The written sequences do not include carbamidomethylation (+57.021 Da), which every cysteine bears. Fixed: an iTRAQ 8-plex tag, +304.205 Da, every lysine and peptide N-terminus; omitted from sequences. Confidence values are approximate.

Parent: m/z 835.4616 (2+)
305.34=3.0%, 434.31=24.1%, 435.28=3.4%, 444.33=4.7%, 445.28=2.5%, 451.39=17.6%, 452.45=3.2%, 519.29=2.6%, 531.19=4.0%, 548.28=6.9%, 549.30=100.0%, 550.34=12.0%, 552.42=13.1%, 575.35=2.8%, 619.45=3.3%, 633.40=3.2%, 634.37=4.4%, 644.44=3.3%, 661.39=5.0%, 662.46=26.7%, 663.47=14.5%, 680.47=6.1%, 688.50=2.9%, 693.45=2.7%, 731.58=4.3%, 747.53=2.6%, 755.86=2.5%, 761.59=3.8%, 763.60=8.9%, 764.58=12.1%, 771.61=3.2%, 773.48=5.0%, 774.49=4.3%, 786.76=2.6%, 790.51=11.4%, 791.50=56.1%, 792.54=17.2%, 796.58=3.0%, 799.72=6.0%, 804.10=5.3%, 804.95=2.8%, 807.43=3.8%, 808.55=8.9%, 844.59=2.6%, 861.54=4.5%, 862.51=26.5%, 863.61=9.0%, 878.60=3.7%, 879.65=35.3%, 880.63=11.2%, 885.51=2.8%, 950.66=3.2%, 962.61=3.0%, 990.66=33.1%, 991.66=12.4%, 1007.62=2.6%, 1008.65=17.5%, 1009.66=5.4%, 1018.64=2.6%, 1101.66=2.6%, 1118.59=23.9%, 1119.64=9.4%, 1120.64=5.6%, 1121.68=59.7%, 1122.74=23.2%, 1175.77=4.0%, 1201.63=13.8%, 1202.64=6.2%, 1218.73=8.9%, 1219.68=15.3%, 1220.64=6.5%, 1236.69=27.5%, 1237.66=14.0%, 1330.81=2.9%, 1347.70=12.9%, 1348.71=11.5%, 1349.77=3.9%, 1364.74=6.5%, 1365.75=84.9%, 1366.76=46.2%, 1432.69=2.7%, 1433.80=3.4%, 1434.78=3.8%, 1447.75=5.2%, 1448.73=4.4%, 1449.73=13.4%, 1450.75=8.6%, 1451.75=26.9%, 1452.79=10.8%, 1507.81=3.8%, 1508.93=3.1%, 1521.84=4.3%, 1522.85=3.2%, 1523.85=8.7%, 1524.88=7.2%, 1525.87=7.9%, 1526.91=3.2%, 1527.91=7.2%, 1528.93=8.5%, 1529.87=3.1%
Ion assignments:
m/z 434.31: b1
m/z 435.28: b1 iso1
m/z 451.39: y1
m/z 452.45: y1 iso1
m/z 549.30: b2
m/z 550.34: b2 iso1
m/z 552.42: y2
m/z 634.37: a3
m/z 644.44: b3-H2O
m/z 662.46: b3
m/z 680.47: y3
m/z 773.48: b4-H2O
m/z 790.51: y4-H2O
m/z 791.50: b4
m/z 792.54: b4 iso1
m/z 808.55: y4
m/z 844.59: b5-H2O
m/z 861.54: y5-H2O
m/z 862.51: b5
m/z 863.61: b5 iso1
m/z 879.65: y5
m/z 880.63: y5 iso1
m/z 962.61: a6
m/z 990.66: b6
m/z 991.66: b6 iso1
m/z 1008.65: y6
m/z 1009.66: y6 iso1
m/z 1101.66: b7-NH3
m/z 1118.59: b7
m/z 1119.64: b7 iso1
m/z 1121.68: y7
m/z 1122.74: y7 iso1
m/z 1201.63: b8-H2O
m/z 1218.73: y8-H2O
m/z 1219.68: b8
m/z 1220.64: b8 iso1
m/z 1236.69: y8
m/z 1237.66: y8 iso1
Top candidate: EDLEAQQTK
Reliability: 0.99
PTMs: only the fixed ones
Molecular formula: C57[13C]14H120N18[15N]2O25
Precursor error: -3.4 ppm
Explained intensity: 59%
Bond coverage: 8 of 8
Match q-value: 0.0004
Measured neutral mass: 1668.909 Da

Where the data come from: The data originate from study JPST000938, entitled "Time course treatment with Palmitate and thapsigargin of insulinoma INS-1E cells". Organism: Rattus rattus. Recorded for this sample: material: INS-1E insulinoma cells; strain: INS-1E. Digestion enzyme: trypsin. These are CID spectra acquired on LTQ Orbitrap Velos. The fragment scans are low resolution (about ±0.5 m/z).